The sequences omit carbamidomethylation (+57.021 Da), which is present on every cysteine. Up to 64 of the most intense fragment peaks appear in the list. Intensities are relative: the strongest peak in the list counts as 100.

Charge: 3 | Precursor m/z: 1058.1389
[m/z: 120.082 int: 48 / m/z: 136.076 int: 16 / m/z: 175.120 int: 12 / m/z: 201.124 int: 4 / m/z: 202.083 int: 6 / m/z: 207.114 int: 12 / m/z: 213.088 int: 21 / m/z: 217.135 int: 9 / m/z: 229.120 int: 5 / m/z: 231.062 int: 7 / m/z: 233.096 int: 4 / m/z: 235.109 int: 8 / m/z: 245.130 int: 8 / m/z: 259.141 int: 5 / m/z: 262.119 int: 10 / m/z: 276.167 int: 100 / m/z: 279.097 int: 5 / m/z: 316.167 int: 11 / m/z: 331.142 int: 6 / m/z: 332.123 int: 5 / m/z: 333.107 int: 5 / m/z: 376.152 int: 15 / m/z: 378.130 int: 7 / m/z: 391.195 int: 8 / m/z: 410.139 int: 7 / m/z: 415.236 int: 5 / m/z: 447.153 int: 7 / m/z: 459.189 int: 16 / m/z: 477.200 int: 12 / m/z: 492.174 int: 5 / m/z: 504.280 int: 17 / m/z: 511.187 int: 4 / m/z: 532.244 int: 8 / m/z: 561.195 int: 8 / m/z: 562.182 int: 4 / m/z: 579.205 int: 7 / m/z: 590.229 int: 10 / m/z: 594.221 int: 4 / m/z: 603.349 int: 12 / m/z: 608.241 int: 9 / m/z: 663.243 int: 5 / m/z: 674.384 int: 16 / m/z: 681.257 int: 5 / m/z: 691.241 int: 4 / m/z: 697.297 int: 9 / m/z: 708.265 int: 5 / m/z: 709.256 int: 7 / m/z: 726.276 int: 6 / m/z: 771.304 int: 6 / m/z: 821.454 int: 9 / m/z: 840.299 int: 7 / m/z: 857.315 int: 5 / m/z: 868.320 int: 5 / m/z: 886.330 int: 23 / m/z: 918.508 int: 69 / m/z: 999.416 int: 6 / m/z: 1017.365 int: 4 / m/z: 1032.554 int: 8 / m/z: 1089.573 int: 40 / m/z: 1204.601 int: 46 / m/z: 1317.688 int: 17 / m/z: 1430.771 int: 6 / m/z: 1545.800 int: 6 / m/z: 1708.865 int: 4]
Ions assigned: 120.08: imm(F), 136.08: imm(Y), 175.12: y1, 201.12: int(DL-CO), 202.08: int(NS), 207.11: int(SF-CO), 213.09: int(PD), 217.14: int(PF-CO), 229.12: int(DL), 231.06: b2, 233.10: int(TM), 235.11: int(SF), 245.13: int(PF), 259.14: y2-NH3, 262.12: int(FN), 276.17: y2, 279.10: int(DY), 316.17: int(PFA), 376.15: int(PDY), 378.13: b3, 391.20: y3, 410.14: int(MYD), 415.24: int(PFAV), 477.20: int(PDYT), 492.17: b4, 504.28: y4, 511.19: int(DYTM), 561.20: b5-H2O, 562.18: b5-NH3, 579.21: b5, 603.35: y5, 608.24: int(PDYTM), 674.38: y6, 708.27: b6-H2O, 709.26: b6-NH3, 726.28: b6, 771.30: int(PDYTMY), 821.45: y7, 857.32: b7, 918.51: y8, 1032.55: y9, 1089.57: y10, 1204.60: y11, 1317.69: y12, 1430.77: y13, 1545.80: y14, 1708.87: y15
Peptide call: DDFNSFMPDYTMYDLIDGNPFAVLDTR (prob. 0.99)
Modified residues: none
Formula: C142H202N32O47S2
Calculated monoisotopic mass: 3171.3842 Da
Precursor error: +3.4 ppm
Share of listed intensity explained: 84%
Order taken from the database: P8-M12

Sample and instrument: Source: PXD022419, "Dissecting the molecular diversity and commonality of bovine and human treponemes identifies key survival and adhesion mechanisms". Cell pellets lysed in SDS/DTT with heating and sonication, FASP digestion with trypsin, desalted; nanoLC on a 50 cm C18 column with a 90 min gradient; Q Exactive data-dependent top-10 HCD. The sample: material: cell pellet. Protease for the digest: trypsin. Analysis was carried out on Q Exactive.